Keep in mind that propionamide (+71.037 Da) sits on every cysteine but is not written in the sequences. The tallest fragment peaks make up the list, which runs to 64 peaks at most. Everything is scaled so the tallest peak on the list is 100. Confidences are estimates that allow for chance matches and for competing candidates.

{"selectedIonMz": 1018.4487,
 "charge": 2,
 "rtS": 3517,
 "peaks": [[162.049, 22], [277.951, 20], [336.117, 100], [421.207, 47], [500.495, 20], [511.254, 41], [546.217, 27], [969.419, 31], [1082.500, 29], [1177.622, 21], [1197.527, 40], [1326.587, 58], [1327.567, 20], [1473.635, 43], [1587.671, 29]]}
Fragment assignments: 336.12: b3 | 1473.64: y12 | 1197.53: y10 | 969.42: y8 | 1082.50: y9 | 1587.67: y13 | 546.22: b5-NH3
Peptide call: YGDINFEDLNSEQSYNK
Conf.: almost certain
Chemical formula: C88H126N22O34
Calculated monoisotopic mass: 2034.8807 Da
Error: +1.1 ppm
Matched intensity: 55%
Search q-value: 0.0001
From protein: Retinol dehydrogenase 14 (RDH14, Q17QW3)
Neutral mass: 2034.883 Da

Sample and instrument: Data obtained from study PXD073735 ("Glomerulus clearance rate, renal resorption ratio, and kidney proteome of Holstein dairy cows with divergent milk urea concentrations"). The sample material stems from Bos taurus. Peptides were generated by digestion with trypsin. Measured on Q Exactive HF.